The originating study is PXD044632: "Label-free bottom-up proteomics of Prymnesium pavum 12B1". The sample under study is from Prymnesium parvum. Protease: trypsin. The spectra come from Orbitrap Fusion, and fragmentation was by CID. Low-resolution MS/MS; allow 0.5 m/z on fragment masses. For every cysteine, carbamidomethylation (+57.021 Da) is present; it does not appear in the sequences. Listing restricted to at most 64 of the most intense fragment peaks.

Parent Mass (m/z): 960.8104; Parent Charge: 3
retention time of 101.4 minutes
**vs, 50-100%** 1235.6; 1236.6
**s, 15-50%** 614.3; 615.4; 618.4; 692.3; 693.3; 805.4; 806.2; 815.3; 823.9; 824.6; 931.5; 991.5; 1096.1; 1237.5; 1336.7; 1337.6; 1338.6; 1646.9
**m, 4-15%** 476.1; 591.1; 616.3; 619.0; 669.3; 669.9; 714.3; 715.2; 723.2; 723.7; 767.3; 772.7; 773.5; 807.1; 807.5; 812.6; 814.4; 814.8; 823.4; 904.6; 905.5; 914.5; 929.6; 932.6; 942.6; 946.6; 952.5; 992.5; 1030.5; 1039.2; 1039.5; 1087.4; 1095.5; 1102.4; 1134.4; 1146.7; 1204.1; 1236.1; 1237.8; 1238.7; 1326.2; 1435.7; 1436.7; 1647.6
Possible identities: {"KLVCIPTTSGTASEVTPFSVITDDEGR": "very likely, 90%"}
PTMs: only the fixed ones
Calculated monoisotopic mass: 2879.4223 Da
Mass error: -4.5 ppm
Share of listed intensity explained: 42%
Backbone bonds with an ion: 10 of 26
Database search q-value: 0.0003
Neutral mass: 2879.409 Da
Stretches of unproven order: K1-I5, P6-T7, T8-E14, P17-F18, S19-V20, D24-R27
Fragment annotation: 476.1 [y4]; 591.1 [y5]; 692.3 [y6]; 805.4 [y7]; 991.5 [y9]; 1235.6 [y11]; 618.4 [y11(2+)]; 1336.7 [y12]; 1435.7 [y13]; 1134.4 [y22(2+)]; 614.3 [b5]; 812.6 [b7]; 723.7 [b14(2+)]; 772.7 [b15(2+)]; 823.9 [b16(2+)]; 1095.5 [b21(2+)]; 1039.5 [b10-H2O]; 814.4 [b16-H2O(2+)]; 693.3 [y6 iso1]; 806.2 [y7 iso1]; 992.5 [y9 iso1]